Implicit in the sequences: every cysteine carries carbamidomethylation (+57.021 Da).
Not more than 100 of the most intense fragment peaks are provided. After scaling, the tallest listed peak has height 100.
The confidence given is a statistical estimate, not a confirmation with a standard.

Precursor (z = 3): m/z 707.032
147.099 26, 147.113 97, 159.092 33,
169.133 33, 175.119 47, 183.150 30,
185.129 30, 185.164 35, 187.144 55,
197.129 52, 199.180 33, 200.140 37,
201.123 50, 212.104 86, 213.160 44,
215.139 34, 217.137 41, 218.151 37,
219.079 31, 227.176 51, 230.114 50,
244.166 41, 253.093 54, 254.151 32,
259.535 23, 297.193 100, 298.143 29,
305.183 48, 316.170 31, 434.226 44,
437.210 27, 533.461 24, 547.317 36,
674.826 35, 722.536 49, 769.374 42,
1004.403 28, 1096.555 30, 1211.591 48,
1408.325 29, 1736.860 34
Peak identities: [(147.113, "y(1)"), (218.151, "y(2)"), (305.183, "y(3)"), (434.226, "y(4)"), (1096.555, "y(10)"), (1211.591, "y(11)"), (674.826, "y(12)²⁺"), (230.114, "b(3)"), (200.140, "y(2)-H2O"), (201.123, "y(2)-NH3"), (212.104, "b(3)-H2O"), (316.170, "internal IMA")]
Putative peptide: AGTLIMALHDASDYLLESAK [90%]
Modifications: none
Formula: C93H151N23O31S
Calculated monoisotopic mass: 2118.0667 Da
Bond coverage: 8 of 19
Order not fixed by the main ion series: A1-T3, L4-L8, A11-L16

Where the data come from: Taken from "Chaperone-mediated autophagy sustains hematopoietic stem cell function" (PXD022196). This one is from Mus musculus. The study asks how chaperone-mediated autophagy (CMA) supports hematopoietic stem cell function, protein quality control and fatty acid metabolism upon stimulation and with age. Sorted mouse LSK cells were profiled by gel-based proteomics, where each gel band is a separate run. Sample details: material: LSK cells (Lin- Sca-1+ c-Kit+ hematopoietic stem and progenitor cells); method: GeLC-MS/MS, Q Exactive HF, positive ion mode; fraction: gel band 04. The proteins underwent trypsin digestion.